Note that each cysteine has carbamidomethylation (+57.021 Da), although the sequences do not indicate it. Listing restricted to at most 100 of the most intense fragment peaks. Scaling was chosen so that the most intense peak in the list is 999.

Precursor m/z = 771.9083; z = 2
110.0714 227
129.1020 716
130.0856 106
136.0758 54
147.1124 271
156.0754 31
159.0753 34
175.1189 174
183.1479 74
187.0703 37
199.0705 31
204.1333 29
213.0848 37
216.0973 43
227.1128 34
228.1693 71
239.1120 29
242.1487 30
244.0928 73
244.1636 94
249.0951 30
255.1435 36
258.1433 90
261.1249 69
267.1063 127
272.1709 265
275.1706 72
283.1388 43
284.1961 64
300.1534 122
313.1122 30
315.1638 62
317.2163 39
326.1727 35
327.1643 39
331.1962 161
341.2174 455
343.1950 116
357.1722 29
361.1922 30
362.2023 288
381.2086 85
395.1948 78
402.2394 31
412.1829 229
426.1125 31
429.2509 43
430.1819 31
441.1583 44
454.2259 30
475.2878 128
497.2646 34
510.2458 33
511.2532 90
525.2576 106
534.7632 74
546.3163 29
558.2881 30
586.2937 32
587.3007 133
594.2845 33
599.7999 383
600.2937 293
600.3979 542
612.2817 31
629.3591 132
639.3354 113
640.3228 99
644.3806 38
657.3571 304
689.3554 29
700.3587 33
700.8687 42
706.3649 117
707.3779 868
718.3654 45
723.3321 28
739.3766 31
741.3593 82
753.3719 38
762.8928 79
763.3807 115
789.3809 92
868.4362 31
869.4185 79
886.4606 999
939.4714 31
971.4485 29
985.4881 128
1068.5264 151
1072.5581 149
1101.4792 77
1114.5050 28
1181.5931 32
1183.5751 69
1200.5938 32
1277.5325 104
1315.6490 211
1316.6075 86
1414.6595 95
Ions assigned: 147.1124: y1 +K, 275.1706: y2 +Q, 362.2023: y3 +S, 475.2878: y4 +I, 718.3654: y6 +NE, 886.4606: y8 +PA, 1072.5581: y10 +SV, 1315.6490: y12 +DQ, 228.1693: b2 +KV, 343.1950: b3 +D, 558.2881: b5 +QS, 657.3571: b6 +V, 939.4714: b9 +PAN, 1068.5264: b10 +E, 534.7632: b10²⁺, 1181.5931: b11 +I, 129.1020: y1-H2O, 130.0856: y1-NH3, 258.1433: y2-NH3, 587.3007: y5-NH3, 700.3587: y6-H2O, 868.4362: y8-H2O, 1183.5751: y11-NH3, 326.1727: b3-NH3, 454.2259: b4-NH3, 639.3354: b6-H2O, 640.3228: b6-NH3, 629.3591: a6, 762.8928: prec-H2O²⁺, 283.1388: PAN internal, 315.1638: QSV internal, 412.1829: PANE internal
Assignment: KVDQSVPANEISQK (prob. 99%)
Chemical formula: C65H111N19O24; Precursor error: -1.9 ppm; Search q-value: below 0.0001; Protein: Small ribosomal subunit protein mS31 (Mrps31, Q61733); Residues: 59-72; Organism: Mus musculus; Neutral mass: 1541.802 Da; Order taken from the database: K1-V2, P7-A8

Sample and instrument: Source organism: Mus musculus. The sample: genotype: wild type. Enzymatic digestion was performed using trypsin. Which instrument and fragmentation? Q Exactive Plus and HCD.